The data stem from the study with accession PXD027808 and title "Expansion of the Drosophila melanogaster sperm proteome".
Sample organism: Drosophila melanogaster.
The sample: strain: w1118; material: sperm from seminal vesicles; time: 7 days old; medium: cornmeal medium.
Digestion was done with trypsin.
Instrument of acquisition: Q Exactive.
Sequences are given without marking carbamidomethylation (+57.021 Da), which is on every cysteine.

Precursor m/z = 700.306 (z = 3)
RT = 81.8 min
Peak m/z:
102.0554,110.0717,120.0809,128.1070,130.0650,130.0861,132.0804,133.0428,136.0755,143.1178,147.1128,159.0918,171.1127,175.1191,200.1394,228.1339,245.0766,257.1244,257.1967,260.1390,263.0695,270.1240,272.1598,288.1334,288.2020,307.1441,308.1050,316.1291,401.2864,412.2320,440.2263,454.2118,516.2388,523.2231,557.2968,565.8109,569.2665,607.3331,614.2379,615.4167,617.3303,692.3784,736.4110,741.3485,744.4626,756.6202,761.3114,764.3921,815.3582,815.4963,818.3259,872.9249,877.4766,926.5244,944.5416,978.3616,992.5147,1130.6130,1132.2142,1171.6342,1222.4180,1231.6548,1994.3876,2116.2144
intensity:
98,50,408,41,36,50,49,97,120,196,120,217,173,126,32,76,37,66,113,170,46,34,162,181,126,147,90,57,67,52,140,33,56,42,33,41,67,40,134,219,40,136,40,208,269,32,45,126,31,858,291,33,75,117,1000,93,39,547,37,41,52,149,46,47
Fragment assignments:
m/z 147.1128: y1 +K
m/z 307.1441: y2 +C
m/z 454.2118: y3 +F
m/z 614.2379: y4 +C
m/z 761.3114: y5 +F
m/z 818.3259: y6 +G
m/z 978.3616: y7 +C
m/z 1222.4180: y9 +DE
m/z 617.3303: b5
m/z 764.3921: b6 +F
m/z 877.4766: b7 +I
m/z 992.5147: b8 +D
m/z 130.0861: y1-NH3
m/z 102.0554: imm E
m/z 120.0809: imm F
m/z 133.0428: imm C(cam)
Potential peptides:
1) KILDM(+15.99)FIDECGFCFCK	0.99
PTMs: oxidation on M5 | Theoretical neutral mass: 2097.9032 Da | Backbone bonds with an ion: 11 of 15 | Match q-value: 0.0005 | Precursor neutral mass: 2097.896 Da | Order taken from the database: K1-M5